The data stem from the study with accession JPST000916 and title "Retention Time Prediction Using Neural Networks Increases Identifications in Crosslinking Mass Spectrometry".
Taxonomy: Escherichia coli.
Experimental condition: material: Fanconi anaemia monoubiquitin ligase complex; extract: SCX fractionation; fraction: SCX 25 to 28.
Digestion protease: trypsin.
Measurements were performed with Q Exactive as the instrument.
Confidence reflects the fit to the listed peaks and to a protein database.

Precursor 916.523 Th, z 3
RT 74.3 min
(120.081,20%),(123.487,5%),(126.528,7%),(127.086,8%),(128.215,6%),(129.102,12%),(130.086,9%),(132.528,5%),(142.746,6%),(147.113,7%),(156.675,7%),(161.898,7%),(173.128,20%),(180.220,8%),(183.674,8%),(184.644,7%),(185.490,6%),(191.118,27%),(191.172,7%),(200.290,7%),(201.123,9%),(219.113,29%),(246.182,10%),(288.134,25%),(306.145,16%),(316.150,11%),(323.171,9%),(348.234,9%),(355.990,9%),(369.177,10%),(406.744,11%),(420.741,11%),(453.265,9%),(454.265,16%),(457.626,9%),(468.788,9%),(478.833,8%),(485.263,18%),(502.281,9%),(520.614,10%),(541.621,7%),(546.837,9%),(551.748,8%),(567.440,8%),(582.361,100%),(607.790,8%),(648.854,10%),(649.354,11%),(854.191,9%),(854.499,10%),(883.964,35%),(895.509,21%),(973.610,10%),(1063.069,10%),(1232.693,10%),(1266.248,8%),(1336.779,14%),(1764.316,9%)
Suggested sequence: AFSIDGPVLVDVVVAKEELAIPPQIK
Confidence: uncertain, 60%
Runners-up: none of these (uncertain, 40%)
Fragment matches: 120.081 = immonium F | 129.102 = y1-H2O | 130.086 = y1-NH3 | 147.113 = y1 | 191.118 = a2 | 219.113 = b2 | 288.134 = b3-H2O | 306.145 = b3 | 316.150 = int(SID) | 323.171 = int(PPQ) | 369.177 = int(DGPV) | 582.361 = y5 | 1336.779 = y12